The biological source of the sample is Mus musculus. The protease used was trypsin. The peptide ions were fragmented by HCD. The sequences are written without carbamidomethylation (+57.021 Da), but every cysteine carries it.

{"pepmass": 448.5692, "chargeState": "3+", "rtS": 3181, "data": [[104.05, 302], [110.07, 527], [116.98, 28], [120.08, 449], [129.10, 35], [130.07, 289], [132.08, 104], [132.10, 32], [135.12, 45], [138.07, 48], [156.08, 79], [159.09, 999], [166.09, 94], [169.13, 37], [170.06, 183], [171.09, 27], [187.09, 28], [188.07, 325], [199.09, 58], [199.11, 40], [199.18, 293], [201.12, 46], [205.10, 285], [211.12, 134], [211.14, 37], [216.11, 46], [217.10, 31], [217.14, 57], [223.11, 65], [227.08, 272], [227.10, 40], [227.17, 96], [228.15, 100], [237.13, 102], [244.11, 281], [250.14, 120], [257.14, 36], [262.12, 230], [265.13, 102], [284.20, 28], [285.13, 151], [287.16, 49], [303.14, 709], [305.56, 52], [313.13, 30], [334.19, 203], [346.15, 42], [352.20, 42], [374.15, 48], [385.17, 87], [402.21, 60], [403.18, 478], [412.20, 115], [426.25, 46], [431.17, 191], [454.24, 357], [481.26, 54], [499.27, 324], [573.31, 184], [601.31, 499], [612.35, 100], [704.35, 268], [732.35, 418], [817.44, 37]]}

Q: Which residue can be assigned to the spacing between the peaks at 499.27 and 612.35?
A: The difference is 113.08, which corresponds to leucine or isoleucine (L/I), residue mass 113.08.

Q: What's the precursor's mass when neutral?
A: (m/z − 1.00728) × 3 = 1342.686 Da.

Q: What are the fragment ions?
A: {"y(1)": 166.09, "y(2)": 303.14, "y(3)": 402.21, "y(4)": 499.27, "y(4)^2": 250.14, "y(5)": 612.35, "b(2)": 228.15, "b(4)": 454.24, "b(5)": 601.31, "b(6)": 732.35, "y(2)-H2O": 285.13, "y(4)-H2O": 481.26, "b(2)-NH3": 211.12, "a(4)": 426.25, "a(5)": 573.31, "a(6)": 704.35, "PVH internal": 334.19, "immonium M": 104.05, "immonium H": 110.07, "immonium F": 120.08}

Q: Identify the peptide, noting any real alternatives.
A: ARPEFMLPVHF
Probability: 99%

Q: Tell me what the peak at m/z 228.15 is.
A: m/z 228.15 corresponds to b(2), i.e. the first 2 residues (AR), charge 1+.

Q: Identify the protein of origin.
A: Glycogen phosphorylase, liver form (Pygl, Q9ET01), residues 193 to 203.

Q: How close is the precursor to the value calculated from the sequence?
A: The deviation from the calculated m/z of 448.5691 is +0.1 ppm.

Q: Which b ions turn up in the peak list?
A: b2, b4, b5 and b6.